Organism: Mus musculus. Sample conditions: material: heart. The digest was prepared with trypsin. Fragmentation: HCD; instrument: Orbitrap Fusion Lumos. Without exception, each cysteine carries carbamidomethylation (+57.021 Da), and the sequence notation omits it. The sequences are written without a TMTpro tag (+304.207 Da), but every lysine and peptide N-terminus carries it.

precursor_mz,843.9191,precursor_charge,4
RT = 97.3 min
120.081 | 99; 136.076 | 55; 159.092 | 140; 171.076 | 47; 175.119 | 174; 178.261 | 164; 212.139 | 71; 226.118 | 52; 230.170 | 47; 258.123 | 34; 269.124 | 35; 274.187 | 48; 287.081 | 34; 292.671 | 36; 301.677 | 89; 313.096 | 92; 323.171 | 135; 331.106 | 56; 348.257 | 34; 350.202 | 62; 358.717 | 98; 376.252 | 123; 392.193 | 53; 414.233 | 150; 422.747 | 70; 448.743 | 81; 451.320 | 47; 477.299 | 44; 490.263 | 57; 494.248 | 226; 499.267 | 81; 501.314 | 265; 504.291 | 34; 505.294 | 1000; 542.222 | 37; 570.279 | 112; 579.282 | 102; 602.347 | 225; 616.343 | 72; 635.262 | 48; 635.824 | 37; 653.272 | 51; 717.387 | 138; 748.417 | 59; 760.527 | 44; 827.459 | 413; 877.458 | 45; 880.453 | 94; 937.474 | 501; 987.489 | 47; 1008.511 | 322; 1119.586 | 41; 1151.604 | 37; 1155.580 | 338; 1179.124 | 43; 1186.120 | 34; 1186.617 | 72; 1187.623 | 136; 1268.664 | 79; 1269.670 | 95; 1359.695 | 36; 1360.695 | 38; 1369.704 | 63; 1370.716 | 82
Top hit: AEPPQCTSLAWSADGQTLFAGYTDNLVR
Estimated confidence: near certain
Mods: only the fixed ones
Chemical formula: C142[13C]7H227N37[15N]2O48S
Share of listed intensity explained: 66%
Bonds covered: 17 of 27
From protein: Small ribosomal subunit protein RACK1 (Rack1, P68040)
Position in protein: 281-308
Organism: Mus musculus
Residues the ladder does not order: P4-Q5, T7-A10, W11-Q16, N25-L26
Peak labels:
120.081 | 99 = immonium F; 136.076 | 55 = immonium Y; 159.092 | 140 = immonium W; 171.076 | 47 = ?; 175.119 | 174 = y1; 178.261 | 164 = ?; 212.139 | 71 = ?; 226.118 | 52 = int(PQ); 230.170 | 47 = ?; 258.123 | 34 = int(AW); 269.124 | 35 = ?; 274.187 | 48 = y2; 287.081 | 34 = ?; 292.671 | 36 = ?; 301.677 | 89 = ?; 313.096 | 92 = ?; 323.171 | 135 = int(PPQ); 331.106 | 56 = ?; 348.257 | 34 = a1; 350.202 | 62 = ?; 358.717 | 98 = ?; 376.252 | 123 = b1; 392.193 | 53 = ?; 414.233 | 150 = ?; 422.747 | 70 = ?; 448.743 | 81 = ?; 451.320 | 47 = ?; 477.299 | 44 = a2; 490.263 | 57 = int(QTLF); 494.248 | 226 = ?; 499.267 | 81 = ?; 501.314 | 265 = y4; 504.291 | 34 = ?; 505.294 | 1000 = b2; 542.222 | 37 = ?; 570.279 | 112 = ?; 579.282 | 102 = ?; 602.347 | 225 = b3; 616.343 | 72 = y5; 635.262 | 48 = ?; 635.824 | 37 = ?; 653.272 | 51 = ?; 717.387 | 138 = y6; 748.417 | 59 = ?; 760.527 | 44 = ?; 827.459 | 413 = b5; 877.458 | 45 = ?; 880.453 | 94 = y7; 937.474 | 501 = y8; 987.489 | 47 = b6; 1008.511 | 322 = y9; 1119.586 | 41 = ?; 1151.604 | 37 = ?; 1155.580 | 338 = y10; 1179.124 | 43 = ?; 1186.120 | 34 = ?; 1186.617 | 72 = ?; 1187.623 | 136 = ?; 1268.664 | 79 = y11; 1269.670 | 95 = y11 isotope; 1359.695 | 36 = b10; 1360.695 | 38 = b10 isotope; 1369.704 | 63 = y12; 1370.716 | 82 = y12 isotope